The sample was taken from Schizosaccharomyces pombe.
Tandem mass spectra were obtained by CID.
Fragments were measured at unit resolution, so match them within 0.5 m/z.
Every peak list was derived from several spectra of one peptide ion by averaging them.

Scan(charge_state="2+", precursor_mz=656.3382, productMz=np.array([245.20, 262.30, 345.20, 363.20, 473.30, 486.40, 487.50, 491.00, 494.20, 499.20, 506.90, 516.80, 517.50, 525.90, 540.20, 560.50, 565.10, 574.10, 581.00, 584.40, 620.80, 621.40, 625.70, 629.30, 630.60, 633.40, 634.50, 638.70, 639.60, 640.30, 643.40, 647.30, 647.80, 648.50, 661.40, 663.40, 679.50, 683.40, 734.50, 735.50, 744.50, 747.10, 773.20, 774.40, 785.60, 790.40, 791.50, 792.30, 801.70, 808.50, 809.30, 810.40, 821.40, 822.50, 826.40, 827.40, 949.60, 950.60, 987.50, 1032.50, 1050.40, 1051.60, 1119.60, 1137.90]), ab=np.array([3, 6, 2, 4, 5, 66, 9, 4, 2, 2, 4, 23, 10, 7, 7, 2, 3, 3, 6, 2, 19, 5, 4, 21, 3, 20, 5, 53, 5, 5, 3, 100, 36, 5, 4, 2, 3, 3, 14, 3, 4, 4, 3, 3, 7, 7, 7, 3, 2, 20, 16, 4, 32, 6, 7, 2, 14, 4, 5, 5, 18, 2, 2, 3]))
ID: FNTQSTFPTIR
Confidence: 99%
Formula: C59H90N16O18 | Calculated monoisotopic mass: 1310.6619 Da | Matched intensity: 55% | Backbone bonds with an ion: 6 of 10 | From protein: Uncharacterized protein C29A4.17c (SPAC29A4.17c, O14020) | Location: 113-123 | Order not fixed by the main ion series: F1-N2, P8-R11
Peak identities: 245.20 [b2-NH3], 262.30 [b2], 345.20 [b3-H2O], 363.20 [b3], 473.30 [b4-H2O], 486.40 [y4], 487.50 [y4 13C], 516.80 [y9-H2O^2], 525.90 [y9^2], 633.40 [y5], 634.50 [y5 13C], 647.30 [precursor-H2O^2], 661.40 [b6-H2O], 679.50 [b6], 734.50 [y6], 735.50 [y6 13C], 808.50 [b7-H2O], 821.40 [y7], 822.50 [y7 13C], 826.40 [b7], 827.40 [b7 13C], 949.60 [y8], 950.60 [y8 13C], 1032.50 [y9-H2O], 1119.60 [b10-H2O]